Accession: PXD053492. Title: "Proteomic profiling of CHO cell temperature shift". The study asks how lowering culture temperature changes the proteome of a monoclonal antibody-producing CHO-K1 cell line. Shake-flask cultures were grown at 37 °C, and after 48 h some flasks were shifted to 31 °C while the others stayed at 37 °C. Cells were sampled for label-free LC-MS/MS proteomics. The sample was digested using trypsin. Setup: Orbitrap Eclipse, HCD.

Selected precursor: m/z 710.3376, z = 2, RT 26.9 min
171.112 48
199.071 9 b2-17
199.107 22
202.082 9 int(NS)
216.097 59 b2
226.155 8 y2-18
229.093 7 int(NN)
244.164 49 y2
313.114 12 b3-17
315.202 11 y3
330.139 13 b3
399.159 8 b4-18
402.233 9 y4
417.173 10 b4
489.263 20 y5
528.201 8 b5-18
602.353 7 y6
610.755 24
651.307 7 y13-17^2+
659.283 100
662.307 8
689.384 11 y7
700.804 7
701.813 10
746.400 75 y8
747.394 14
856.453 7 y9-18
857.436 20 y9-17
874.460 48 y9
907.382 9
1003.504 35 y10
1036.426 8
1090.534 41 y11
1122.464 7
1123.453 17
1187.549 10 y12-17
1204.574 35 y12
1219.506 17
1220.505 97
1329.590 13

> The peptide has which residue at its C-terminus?
K, lysine.

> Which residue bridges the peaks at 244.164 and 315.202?
The separation is 71.038, consistent with alanine (A) at residue mass 71.037.

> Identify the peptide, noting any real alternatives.
TNNSEQGSLSSAPK
Chance of being right: 99%

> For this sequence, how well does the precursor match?
The calculated m/z comes out at 710.3392, for an error of -2.2 ppm.

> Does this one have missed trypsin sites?
None present.

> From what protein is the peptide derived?
DNA ligase (Lig3, G3GTU1), residues 235 to 248.